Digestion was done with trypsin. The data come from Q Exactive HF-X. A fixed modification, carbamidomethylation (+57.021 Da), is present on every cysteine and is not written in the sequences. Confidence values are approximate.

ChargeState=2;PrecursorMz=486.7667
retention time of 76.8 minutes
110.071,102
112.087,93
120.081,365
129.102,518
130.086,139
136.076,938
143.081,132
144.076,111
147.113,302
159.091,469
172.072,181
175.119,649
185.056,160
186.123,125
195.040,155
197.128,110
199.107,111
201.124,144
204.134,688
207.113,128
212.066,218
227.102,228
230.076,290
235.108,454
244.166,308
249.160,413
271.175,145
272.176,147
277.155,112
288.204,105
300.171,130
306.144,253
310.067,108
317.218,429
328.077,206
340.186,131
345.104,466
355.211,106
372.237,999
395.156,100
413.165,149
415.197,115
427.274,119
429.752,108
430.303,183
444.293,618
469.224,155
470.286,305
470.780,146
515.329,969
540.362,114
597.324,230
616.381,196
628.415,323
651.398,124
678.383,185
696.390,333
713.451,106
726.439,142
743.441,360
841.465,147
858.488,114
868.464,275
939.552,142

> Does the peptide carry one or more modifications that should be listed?
No modification to report.

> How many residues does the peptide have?
Residue count: 9.

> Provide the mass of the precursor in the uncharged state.
M = (m/z − 1.00728) × 2 = 971.519 Da.

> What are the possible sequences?
NGGQWLLGK
Probability correct: 0.99

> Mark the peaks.
129.102: y1-18; 130.086: y1-17; 144.076: a2; 147.113: y1; 159.091: immonium W; 172.072: b2; 186.123: y2-18; 204.134: y2; 212.066: b3-17; 317.218: y3; 430.303: y4; 616.381: y5; 841.465: y8-17; 858.488: y8